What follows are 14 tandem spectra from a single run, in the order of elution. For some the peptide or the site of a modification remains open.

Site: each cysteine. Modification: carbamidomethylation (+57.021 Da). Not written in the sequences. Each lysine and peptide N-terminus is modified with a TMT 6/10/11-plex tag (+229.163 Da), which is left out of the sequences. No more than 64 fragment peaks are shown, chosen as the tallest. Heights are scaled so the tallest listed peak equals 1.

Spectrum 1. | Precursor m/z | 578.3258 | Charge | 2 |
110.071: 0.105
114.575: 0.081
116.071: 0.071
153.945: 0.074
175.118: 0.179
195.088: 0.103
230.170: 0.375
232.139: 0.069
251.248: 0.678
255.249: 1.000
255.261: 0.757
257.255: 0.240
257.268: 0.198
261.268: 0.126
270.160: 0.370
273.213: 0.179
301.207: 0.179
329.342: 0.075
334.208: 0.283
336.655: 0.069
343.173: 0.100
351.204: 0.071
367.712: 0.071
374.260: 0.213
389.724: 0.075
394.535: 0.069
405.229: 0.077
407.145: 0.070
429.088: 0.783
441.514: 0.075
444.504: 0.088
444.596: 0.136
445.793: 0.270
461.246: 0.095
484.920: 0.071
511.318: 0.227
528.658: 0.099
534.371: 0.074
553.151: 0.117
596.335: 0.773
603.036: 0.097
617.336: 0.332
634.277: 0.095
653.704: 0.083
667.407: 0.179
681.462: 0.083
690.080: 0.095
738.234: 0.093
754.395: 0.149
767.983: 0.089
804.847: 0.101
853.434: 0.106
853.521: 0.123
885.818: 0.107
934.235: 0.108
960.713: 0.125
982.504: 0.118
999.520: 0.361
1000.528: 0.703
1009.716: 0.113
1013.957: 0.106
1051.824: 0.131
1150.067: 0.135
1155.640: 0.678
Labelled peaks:
y1: 175.118
y2: 232.139
y4: 461.246
y6: 617.336
y7: 754.395
b1: 301.207
b4: 596.335
y3-17: 343.173
b6-18^2: 389.724
a1: 273.213
a2: 374.260
a3: 511.318
prec: 1155.640
imm(H): 110.071
cleaved tag: 230.170
Candidate sequences: {"ATHGVTQGR": "95%"}
Calculated monoisotopic mass: 1154.6359 Da
Explained intensity: 29%
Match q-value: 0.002
Precursor neutral mass: 1154.637 Da
Order not shown by the fragments: T6-Q7

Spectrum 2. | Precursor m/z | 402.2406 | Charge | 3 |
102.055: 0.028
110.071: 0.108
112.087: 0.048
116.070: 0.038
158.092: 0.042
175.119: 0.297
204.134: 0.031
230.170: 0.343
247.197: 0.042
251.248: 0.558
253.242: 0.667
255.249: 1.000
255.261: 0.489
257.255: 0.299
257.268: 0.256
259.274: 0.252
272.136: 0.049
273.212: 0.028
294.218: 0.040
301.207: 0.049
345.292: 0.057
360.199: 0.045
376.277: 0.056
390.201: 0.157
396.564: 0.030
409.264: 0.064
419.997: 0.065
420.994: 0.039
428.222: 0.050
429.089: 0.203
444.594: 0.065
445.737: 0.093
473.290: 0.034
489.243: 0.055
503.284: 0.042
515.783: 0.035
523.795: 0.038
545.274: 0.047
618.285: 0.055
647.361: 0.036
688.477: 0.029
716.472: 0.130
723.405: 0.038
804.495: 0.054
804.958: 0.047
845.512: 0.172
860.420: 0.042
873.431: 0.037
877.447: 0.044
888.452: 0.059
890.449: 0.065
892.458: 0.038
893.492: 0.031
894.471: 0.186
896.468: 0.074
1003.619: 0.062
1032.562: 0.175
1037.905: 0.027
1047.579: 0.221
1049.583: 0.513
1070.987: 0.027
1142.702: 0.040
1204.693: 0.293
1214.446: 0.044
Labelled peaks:
y1: 175.119
y4: 360.199
y5: 489.243
y6: 618.285
b1^2: 294.218
b2: 716.472
b3: 845.512
y1-17: 158.092
y3-17: 272.136
a2: 688.477
prec-17^3: 396.564
imm(E): 102.055
imm(R-17): 112.087
cleaved tag: 230.170
Candidate sequences: {"KEEAGGR": "55%"}
Precursor neutral mass: 1203.700 Da

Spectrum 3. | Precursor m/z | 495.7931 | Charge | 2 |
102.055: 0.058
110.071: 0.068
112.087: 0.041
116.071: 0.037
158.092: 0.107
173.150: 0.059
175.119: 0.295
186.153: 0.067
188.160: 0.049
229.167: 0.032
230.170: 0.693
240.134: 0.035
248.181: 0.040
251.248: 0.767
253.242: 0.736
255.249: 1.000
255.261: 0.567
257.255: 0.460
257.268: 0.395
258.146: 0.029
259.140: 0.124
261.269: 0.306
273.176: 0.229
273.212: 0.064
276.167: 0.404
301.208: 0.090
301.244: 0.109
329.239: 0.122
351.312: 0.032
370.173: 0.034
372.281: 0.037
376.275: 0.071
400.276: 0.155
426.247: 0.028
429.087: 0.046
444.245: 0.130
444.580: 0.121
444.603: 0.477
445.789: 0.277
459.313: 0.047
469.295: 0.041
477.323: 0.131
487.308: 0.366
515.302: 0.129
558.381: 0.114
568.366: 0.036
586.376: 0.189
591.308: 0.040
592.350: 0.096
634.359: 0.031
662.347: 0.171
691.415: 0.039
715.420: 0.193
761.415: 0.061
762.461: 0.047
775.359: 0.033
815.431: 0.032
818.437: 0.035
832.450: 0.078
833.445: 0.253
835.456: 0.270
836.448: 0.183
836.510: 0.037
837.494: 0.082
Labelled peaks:
y1: 175.119
y2: 276.167
y5: 591.308
y6: 662.347
b1: 329.239
b2: 400.276
b3: 487.308
b4: 586.376
b5: 715.420
y1-17: 158.092
y2-17: 259.140
b3-18: 469.295
b4-18: 568.366
a1: 301.244
a2: 372.281
a3: 459.313
a4: 558.381
internal ASV-18: 240.134
internal ASV: 258.146
imm(E): 102.055
imm(R-17): 112.087
cleaved tag: 230.170
Candidate sequences: {"VASVETR": "85%"}
Calculated monoisotopic mass: 989.5708 Da
Explained intensity: 31%
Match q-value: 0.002
Precursor neutral mass: 989.572 Da
Order not shown by the fragments: none

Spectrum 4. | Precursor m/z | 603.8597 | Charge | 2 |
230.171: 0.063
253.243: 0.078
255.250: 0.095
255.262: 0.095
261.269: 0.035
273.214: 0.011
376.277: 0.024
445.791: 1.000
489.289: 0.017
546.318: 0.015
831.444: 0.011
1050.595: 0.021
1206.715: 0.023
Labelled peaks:
y1: 376.277
b3: 489.289
b6: 831.444
a1: 273.214
prec: 1206.715
cleaved tag: 230.171
Candidate sequences: {"ASTINDK": "40%"}
Precursor neutral mass: 1205.705 Da

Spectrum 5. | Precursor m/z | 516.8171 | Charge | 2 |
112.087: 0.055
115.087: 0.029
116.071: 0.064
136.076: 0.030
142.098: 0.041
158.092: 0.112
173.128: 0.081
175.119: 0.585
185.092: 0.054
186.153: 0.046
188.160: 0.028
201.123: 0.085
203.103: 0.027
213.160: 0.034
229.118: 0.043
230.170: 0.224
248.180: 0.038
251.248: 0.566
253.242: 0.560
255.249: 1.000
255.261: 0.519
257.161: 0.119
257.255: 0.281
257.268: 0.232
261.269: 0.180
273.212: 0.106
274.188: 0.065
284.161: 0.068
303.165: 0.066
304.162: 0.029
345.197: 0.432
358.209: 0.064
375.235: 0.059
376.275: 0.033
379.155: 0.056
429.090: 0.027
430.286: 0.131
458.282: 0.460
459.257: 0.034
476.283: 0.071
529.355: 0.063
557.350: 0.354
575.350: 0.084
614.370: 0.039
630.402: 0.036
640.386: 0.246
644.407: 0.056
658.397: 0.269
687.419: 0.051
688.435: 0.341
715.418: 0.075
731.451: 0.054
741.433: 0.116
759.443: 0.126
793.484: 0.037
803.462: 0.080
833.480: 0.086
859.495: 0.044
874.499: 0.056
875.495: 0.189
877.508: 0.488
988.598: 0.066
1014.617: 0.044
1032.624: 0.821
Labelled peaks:
y1: 175.119
y2: 274.188
y3: 375.235
y4: 476.283
y5: 575.350
y6: 688.435
b1: 345.197
b2: 458.282
b3: 557.350
b4: 658.397
b5: 759.443
y1-17: 158.092
y2-17: 257.161
y3-17: 358.209
y4-17: 459.257
b4-18: 640.386
b5-18: 741.433
a2: 430.286
a3: 529.355
a4: 630.402
a5: 731.451
prec: 1032.624
imm(R-17): 112.087
cleaved tag: 230.170
Candidate sequences: {"DIVTTVR": "95%"}
Calculated monoisotopic mass: 1031.6178 Da
Explained intensity: 47%
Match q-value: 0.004
Precursor neutral mass: 1031.620 Da
Order not shown by the fragments: none

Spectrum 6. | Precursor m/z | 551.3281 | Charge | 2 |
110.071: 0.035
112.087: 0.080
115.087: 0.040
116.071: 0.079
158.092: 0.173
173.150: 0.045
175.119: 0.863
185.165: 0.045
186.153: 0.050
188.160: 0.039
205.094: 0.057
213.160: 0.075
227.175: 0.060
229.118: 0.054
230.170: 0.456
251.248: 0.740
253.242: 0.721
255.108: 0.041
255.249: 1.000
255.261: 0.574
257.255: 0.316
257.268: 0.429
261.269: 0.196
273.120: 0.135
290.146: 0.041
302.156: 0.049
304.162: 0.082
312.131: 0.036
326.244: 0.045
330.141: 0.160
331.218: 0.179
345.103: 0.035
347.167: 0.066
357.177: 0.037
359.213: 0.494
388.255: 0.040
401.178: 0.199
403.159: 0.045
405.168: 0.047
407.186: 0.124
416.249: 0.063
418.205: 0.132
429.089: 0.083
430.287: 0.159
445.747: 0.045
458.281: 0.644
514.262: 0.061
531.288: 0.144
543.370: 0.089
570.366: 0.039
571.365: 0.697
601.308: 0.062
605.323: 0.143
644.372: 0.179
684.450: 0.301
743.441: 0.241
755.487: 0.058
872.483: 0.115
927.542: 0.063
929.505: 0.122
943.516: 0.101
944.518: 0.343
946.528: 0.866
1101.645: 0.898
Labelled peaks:
y1: 175.119
y2: 290.146
y3: 347.167
y4: 418.205
y5: 531.288
y6: 644.372
y7: 743.441
b1: 359.213
b2: 458.281
b3: 571.365
b4: 684.450
b5: 755.487
b7: 927.542
y1-17: 158.092
y2-17: 273.120
y3-17: 330.141
y4-17: 401.178
y5-17: 514.262
a1: 331.218
a2: 430.287
a3: 543.370
prec: 1101.645
internal VIL: 326.244
internal LAGD: 357.177
imm(R-17): 112.087
cleaved tag: 230.170
Candidate sequences: {"EVILAGDR": "98%"}
Calculated monoisotopic mass: 1100.6393 Da
Explained intensity: 48%
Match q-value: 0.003
Precursor neutral mass: 1100.642 Da
Order not shown by the fragments: none

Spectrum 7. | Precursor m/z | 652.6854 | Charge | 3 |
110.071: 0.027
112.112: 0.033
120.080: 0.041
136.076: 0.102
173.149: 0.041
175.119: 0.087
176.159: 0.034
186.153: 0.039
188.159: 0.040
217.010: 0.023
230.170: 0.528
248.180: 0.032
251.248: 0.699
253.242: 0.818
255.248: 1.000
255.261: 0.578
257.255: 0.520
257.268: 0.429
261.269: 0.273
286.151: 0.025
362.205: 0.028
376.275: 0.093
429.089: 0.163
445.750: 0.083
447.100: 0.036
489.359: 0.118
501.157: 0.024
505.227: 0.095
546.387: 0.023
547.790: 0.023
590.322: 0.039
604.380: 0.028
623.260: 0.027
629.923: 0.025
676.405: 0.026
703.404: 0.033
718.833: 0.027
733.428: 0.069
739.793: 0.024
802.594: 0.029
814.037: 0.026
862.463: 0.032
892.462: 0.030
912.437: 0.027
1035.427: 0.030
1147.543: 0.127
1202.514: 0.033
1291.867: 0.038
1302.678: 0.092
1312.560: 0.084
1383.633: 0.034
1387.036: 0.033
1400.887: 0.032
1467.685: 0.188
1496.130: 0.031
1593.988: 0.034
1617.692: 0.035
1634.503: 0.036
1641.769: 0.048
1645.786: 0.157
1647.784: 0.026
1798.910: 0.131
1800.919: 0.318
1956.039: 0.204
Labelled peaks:
y1: 376.275
y2: 489.359
y3: 604.380
y4: 733.428
y5: 862.463
b2: 505.227
b5^2: 547.790
b8: 1467.685
a1: 362.205
prec: 1956.039
cleaved tag: 230.170
Candidate sequences: {"CDMTKEEDIK": "90%"}
Calculated monoisotopic mass: 1955.0312 Da
Explained intensity: 17%
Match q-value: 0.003
Precursor neutral mass: 1955.034 Da
Order not shown by the fragments: C1-D2, M3-K5

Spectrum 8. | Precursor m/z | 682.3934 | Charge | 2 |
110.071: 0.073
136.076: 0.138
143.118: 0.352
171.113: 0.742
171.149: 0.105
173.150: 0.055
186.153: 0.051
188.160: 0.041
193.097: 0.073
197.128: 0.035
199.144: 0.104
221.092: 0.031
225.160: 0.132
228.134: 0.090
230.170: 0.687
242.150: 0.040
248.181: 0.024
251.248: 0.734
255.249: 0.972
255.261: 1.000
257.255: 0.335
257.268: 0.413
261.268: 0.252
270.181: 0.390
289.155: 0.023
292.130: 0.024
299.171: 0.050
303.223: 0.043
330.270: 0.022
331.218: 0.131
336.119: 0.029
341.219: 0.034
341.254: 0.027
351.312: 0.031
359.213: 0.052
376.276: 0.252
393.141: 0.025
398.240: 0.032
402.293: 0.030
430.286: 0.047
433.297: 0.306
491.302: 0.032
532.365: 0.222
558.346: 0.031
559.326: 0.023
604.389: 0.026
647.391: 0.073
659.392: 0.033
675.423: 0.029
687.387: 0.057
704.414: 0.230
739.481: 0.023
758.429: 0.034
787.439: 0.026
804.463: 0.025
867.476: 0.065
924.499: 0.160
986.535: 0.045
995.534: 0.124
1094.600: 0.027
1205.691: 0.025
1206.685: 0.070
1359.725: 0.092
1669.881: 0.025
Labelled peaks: none made
Candidate sequences: no reliable match
Precursor neutral mass: 1362.772 Da
Seems to contain ions of: TVQEALDK, charge 2, m/z 681.41; its peaks: y1 376.276, b2 430.286, y2 491.302, b3 558.346, y3 604.389, y4 675.423, b4 687.387, b5 758.429, y5 804.463, b7 986.535

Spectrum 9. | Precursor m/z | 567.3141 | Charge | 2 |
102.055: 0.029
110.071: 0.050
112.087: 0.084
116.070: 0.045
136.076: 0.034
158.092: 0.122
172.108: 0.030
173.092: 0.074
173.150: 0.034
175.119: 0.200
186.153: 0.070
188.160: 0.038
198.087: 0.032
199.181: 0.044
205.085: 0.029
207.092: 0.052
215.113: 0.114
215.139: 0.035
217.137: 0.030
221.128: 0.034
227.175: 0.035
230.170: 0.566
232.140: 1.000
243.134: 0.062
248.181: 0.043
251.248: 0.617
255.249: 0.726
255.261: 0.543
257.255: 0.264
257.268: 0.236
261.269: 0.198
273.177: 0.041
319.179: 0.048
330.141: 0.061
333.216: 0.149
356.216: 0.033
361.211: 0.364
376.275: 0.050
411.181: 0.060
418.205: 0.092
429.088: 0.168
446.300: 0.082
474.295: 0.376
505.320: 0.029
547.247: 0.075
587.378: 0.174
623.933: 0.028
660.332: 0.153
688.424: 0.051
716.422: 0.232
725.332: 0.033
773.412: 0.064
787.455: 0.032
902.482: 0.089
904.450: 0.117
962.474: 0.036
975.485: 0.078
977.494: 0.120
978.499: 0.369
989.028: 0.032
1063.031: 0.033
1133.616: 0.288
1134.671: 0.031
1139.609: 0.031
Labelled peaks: none made
Candidate sequences: no peptide assigned
Precursor neutral mass: 1132.614 Da

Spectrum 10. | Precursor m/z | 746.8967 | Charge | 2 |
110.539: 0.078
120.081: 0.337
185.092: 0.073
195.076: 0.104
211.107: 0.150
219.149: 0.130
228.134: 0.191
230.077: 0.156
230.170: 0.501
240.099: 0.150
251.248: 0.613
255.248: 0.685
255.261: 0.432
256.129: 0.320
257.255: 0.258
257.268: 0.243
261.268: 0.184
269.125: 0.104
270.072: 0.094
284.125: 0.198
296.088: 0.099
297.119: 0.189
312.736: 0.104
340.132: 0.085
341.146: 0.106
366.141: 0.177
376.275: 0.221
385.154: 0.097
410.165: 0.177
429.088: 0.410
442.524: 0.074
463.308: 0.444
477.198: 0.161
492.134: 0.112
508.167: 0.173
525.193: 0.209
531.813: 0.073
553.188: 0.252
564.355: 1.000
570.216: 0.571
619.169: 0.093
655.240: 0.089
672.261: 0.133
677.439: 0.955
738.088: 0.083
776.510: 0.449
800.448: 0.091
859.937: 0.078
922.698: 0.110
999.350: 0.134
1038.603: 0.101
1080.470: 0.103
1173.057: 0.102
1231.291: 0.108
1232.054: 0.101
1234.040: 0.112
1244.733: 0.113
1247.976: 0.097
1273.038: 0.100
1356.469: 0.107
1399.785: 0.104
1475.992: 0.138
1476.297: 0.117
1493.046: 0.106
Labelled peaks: none made
Candidate sequences: no reliable match
Precursor neutral mass: 1491.779 Da

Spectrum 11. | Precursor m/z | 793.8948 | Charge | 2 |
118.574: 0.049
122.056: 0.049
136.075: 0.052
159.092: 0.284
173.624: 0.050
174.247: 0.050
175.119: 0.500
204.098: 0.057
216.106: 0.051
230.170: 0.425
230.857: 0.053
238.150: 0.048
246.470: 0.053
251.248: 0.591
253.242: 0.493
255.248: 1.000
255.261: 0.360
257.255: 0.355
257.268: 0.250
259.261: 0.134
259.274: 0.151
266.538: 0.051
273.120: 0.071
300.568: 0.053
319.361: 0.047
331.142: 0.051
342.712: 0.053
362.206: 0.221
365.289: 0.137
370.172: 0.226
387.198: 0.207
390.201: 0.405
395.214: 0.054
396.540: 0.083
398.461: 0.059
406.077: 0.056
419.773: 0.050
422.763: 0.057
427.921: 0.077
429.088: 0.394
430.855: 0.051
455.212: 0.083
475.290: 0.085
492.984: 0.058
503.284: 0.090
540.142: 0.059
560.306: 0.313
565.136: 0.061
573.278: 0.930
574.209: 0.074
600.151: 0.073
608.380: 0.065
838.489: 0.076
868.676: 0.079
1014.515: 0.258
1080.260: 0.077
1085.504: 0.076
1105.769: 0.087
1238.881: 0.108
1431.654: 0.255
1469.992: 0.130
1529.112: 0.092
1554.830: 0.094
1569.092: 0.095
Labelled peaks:
y1: 175.119
y3: 387.198
y4: 573.278
b1: 390.201
b2: 503.284
b3: 560.306
b7: 1014.515
y2-17: 273.120
y3-17: 370.172
a1: 362.206
a2: 475.290
internal PLED: 455.212
imm(W): 159.092
cleaved tag: 230.170
Candidate sequences: {"CLGPLEDWPDR": "75%"}
Precursor neutral mass: 1585.775 Da

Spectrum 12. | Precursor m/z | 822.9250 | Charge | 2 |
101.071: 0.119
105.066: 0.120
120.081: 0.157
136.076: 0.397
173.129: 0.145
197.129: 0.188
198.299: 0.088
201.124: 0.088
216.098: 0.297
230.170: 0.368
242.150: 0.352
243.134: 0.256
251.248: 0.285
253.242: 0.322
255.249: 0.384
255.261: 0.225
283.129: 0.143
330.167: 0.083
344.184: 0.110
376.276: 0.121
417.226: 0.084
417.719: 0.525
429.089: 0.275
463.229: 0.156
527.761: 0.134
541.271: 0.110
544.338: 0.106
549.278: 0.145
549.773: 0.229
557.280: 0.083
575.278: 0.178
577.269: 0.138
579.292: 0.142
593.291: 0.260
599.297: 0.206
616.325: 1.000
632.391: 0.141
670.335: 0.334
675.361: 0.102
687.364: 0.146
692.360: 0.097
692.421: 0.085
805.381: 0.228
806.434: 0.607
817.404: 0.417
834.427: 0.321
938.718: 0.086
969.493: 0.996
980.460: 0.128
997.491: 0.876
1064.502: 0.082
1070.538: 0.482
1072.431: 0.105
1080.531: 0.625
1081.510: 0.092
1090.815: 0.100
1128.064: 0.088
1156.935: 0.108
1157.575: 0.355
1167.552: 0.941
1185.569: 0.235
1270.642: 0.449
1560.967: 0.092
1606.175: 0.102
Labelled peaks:
b3: 616.325
b4: 687.364
b5: 834.427
b6: 997.491
b7^2: 549.773
b8: 1185.569
b8^2: 593.291
y2-18: 242.150
y2-17: 243.134
y3-17: 330.167
b3-17: 599.297
b4-17: 670.335
b5-17: 817.404
b6-17: 980.460
b7-18: 1080.531
b7-17: 1081.510
b8-18: 1167.552
a5: 806.434
a6: 969.493
a8: 1157.575
internal SL-28: 173.129
internal SL: 201.124
internal SQ: 216.098
imm(Q): 101.071
imm(F): 120.081
imm(Y): 136.076
cleaved tag: 230.170
Candidate sequences: {"RDDAFYTSLSQI": "85%"}
Calculated monoisotopic mass: 1643.8358 Da
Explained intensity: 61%
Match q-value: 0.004
Precursor neutral mass: 1643.835 Da
Order not shown by the fragments: R1-D3, L9-I12

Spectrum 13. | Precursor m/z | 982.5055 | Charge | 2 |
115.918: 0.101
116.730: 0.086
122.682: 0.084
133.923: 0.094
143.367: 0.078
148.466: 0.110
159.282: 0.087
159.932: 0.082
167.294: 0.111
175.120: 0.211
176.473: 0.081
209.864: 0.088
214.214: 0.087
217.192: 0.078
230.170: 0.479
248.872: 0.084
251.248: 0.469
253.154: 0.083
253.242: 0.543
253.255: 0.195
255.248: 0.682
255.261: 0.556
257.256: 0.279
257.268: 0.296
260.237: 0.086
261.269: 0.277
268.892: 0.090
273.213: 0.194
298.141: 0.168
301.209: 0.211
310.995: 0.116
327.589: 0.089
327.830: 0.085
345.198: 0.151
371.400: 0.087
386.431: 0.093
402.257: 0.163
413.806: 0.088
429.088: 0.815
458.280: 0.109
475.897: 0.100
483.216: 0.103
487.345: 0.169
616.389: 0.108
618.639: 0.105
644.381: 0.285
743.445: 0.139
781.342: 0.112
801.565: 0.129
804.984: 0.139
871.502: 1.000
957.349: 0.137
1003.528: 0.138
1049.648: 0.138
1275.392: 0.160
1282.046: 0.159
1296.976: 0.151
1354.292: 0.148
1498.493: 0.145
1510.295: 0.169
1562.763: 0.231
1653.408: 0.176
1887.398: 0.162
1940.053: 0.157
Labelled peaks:
y1: 175.120
y14: 1562.763
b1: 301.209
b2: 402.257
b4: 644.381
b5: 743.445
b7: 1003.528
a1: 273.213
a3: 487.345
a4: 616.389
cleaved tag: 230.170
Candidate sequences: {"ATLEVMEAPAESLSMR": "70%"}
Precursor neutral mass: 1962.996 Da

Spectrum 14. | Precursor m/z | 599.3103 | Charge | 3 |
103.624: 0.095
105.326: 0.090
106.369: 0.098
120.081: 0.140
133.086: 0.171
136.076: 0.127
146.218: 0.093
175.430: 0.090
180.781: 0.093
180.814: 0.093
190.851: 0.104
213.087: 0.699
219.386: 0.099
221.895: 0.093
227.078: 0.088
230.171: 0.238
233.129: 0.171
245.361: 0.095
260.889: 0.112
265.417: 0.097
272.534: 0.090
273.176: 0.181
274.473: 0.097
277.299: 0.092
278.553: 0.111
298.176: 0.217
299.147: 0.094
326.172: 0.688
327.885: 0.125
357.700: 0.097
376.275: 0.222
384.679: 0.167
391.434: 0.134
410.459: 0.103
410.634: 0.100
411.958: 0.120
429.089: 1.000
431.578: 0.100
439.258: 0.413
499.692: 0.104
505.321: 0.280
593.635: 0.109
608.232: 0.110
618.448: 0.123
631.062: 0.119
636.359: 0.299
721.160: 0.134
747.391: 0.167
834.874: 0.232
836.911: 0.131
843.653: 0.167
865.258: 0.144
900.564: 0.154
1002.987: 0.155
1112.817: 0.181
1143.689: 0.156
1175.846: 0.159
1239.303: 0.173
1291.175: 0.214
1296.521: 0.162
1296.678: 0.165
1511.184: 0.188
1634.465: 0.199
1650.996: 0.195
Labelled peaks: none made
Candidate sequences: no peptide assigned
Precursor neutral mass: 1794.909 Da

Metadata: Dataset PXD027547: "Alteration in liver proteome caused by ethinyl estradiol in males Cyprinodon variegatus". The sample originates from Cyprinodon variegatus. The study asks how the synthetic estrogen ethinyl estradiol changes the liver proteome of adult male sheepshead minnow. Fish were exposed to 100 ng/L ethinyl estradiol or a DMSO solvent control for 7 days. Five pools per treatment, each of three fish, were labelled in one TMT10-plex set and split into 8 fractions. Conditions of this sample: run type: fraction series; material: liver; sex: male; TMT mix: 5 ethinyl estradiol 100 ng/L pools and 5 solvent control (DMSO) pools; time: 7 days exposure. Protein cleavage by trypsin. Spectra from LTQ Orbitrap Elite.